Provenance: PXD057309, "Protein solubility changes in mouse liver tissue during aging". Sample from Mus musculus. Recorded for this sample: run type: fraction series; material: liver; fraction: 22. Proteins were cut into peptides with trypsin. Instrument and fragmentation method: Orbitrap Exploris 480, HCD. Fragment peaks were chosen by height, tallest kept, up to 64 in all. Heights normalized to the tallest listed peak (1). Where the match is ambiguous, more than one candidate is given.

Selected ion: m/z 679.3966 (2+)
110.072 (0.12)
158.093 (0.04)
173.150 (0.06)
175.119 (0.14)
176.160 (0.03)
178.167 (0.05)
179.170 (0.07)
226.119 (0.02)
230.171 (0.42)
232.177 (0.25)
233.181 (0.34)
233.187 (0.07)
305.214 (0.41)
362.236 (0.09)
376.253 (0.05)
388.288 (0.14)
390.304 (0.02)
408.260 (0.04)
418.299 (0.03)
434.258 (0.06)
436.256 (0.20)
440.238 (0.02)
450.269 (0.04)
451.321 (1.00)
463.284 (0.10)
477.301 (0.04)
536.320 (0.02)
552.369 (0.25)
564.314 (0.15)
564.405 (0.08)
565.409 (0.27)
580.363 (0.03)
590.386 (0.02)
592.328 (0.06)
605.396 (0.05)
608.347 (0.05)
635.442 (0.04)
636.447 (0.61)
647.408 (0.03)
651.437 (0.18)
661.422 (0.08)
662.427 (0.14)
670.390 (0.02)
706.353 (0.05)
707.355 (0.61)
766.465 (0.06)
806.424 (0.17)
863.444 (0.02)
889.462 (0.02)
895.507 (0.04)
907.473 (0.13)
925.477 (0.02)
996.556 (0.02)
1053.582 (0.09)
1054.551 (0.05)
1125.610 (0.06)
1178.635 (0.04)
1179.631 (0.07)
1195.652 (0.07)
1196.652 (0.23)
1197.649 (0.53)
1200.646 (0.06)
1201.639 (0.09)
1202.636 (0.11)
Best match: [+304.2071]-GTEDVTK[+304.2071]
Posterior probability: 99%
Close rivals: none
Mods: a TMTpro tag on the N-terminus and a TMTpro tag on K7
Formula: C46[13C]14H102N10[15N]4O20
Bonds covered: 6 of 6
Observed mass: 1356.779 Da
Residues whose order the peaks leave open: none
Annotation:
mz,ion
305.214,cleaved tag
362.236,b1
451.321,y1
463.284,b2
552.369,y2
592.328,b3
651.437,y3
670.390,p-H2O++
707.355,b4
766.465,y4
806.424,b5
889.462,b6-H2O
895.507,y5
907.473,b6
996.556,y6